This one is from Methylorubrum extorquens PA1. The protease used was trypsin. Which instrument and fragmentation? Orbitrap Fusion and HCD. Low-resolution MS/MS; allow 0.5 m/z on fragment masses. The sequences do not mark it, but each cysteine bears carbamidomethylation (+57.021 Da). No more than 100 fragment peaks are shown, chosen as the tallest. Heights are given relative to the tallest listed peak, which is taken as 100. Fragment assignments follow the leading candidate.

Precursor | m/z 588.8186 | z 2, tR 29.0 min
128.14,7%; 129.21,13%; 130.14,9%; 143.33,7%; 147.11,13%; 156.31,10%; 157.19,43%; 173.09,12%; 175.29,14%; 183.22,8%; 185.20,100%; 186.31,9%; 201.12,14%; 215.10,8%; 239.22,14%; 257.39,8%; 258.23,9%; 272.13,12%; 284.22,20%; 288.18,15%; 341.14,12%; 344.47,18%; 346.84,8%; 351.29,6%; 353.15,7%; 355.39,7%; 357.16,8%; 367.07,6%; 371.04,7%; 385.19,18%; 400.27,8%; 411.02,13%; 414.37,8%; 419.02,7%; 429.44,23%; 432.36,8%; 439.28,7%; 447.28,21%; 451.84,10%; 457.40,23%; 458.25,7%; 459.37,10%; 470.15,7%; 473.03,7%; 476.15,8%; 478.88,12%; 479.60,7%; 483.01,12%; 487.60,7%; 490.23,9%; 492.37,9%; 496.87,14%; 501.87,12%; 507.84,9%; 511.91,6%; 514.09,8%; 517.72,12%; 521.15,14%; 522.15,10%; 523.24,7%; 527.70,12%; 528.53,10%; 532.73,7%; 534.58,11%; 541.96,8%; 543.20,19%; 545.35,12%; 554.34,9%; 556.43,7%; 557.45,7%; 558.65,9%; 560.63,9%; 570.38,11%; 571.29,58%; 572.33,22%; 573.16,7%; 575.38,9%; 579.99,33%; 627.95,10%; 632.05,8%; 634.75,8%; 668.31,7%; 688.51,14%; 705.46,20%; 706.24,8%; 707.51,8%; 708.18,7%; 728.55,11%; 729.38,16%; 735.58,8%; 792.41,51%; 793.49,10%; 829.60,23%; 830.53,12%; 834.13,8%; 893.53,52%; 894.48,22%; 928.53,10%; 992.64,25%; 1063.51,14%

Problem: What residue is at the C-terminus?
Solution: Lysine (K)

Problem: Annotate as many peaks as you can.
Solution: 147.11 -> y1; 400.27 -> y4; 457.40 -> y5; 705.46 -> y7; 792.41 -> y8; 893.53 -> y9; 447.28 -> y9++; 992.64 -> y10; 496.87 -> y10++; 1063.51 -> y11; 185.20 -> b2; 284.22 -> b3; 385.19 -> b4; 129.21 -> y1-H2O; 439.28 -> y5-H2O; 157.19 -> a2; 579.99 -> precursor-H2O++; 458.25 -> y5 isotope; 793.49 -> y8 isotope; 894.48 -> y9 isotope

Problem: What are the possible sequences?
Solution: IAVTSTM(+15.99)GPGVK 0.99